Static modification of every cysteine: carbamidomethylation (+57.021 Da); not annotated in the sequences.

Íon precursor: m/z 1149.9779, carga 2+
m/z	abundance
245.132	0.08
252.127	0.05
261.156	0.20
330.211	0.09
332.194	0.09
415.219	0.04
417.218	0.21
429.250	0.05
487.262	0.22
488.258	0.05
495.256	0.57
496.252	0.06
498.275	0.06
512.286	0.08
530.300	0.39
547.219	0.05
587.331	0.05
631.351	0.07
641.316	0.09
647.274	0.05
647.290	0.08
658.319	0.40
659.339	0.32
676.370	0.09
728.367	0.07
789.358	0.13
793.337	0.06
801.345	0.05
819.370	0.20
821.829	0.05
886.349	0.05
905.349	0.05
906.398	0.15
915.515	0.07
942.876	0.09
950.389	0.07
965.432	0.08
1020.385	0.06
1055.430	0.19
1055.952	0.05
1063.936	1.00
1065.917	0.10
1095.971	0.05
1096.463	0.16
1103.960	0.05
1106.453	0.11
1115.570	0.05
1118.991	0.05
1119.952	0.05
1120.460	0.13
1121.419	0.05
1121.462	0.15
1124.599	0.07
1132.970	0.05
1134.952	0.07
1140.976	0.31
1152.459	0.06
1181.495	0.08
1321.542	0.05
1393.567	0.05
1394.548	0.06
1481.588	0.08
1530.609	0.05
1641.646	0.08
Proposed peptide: ATPFIECSGTDGNCMYYANK, almost certain, 99%
Mods: only the fixed ones
Chemical formula: C97H143N25O34S3
Theoretical neutral mass: 2297.9391 Da
Bond coverage: 12 of 19
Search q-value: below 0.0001
Order taken from the database: A1-T2, P3-F4, G9-D11, G12-C14, N19-K20
Annotated peaks:
y(2) +NK: 261.156
y(3) +A: 332.194
y(4) +Y: 495.256
y(5) +Y: 658.319
y(6) +M: 789.358
y(9) +GNC: 1120.460
y(12) +GTD: 1393.567
y(18)++: 1063.936
b(4): 417.218
b(5) +I: 530.300
b(6) +E: 659.339
b(7) +C: 819.370
b(8) +S: 906.398
b(15): 1641.646
y(18)-NH3++: 1055.430
b(5)-H2O: 512.286
prec-H2O++: 1140.976
int(PFIEC): 647.290
y(9) M+1: 1121.462

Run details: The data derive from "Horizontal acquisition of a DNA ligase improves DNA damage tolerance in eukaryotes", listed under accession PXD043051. Organism: Adineta vaga. Experimental condition: material: whole animal soluble protein extract. Enzyme: trypsin. Instrument | timsTOF Pro.